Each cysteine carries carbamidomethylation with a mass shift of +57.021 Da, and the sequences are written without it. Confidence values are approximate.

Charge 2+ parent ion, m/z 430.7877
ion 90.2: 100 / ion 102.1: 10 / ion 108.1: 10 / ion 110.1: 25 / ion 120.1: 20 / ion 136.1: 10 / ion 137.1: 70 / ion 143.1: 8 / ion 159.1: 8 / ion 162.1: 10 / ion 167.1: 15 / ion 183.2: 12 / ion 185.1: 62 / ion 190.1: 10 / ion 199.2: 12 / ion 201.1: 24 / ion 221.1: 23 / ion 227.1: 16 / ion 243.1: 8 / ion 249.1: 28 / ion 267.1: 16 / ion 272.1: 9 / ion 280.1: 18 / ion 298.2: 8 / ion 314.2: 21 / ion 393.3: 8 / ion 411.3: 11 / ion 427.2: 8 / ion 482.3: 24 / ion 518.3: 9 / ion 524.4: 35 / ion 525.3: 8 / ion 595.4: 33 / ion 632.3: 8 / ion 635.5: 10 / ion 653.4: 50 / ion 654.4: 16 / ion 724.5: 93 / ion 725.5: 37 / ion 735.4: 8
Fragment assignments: y1 (185.1); y2 (298.2); y3 (411.3); y4 (524.4); y5 (653.4); y6 (724.5); y1-H2O (167.1); y2-H2O (280.1); y3-H2O (393.3); y5-H2O (635.5); b2-H2O (190.1); y4 iso1 (525.3); y5 iso1 (654.4); y6 iso1 (725.5)
Possible sequences:
* K(+8.01)AELLLR(+10.01): 0.99
PTMs: a heavy SILAC label on K1 and a heavy SILAC label on R7 | Chemical formula: C26[13C]12H71N5[15N]6O10 | Matched intensity: 42% | Cleavages seen: 6 of 6 | Source protein: RNA polymerase II elongation factor ELL (ELL, P55199) | Location: 222-228 | Organism: Homo sapiens | Observed mass: 859.561 Da | Stretches of unproven order: none

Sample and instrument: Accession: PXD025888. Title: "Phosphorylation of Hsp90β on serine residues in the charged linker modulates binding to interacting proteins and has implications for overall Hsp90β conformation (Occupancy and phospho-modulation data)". Sample source (organism): Homo sapiens. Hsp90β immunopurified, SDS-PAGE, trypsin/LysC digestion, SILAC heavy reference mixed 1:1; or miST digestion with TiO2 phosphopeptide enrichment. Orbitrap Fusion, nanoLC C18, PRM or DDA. Mass spectrometer used: Orbitrap Fusion. Low-resolution MS/MS; allow 0.5 m/z on fragment masses.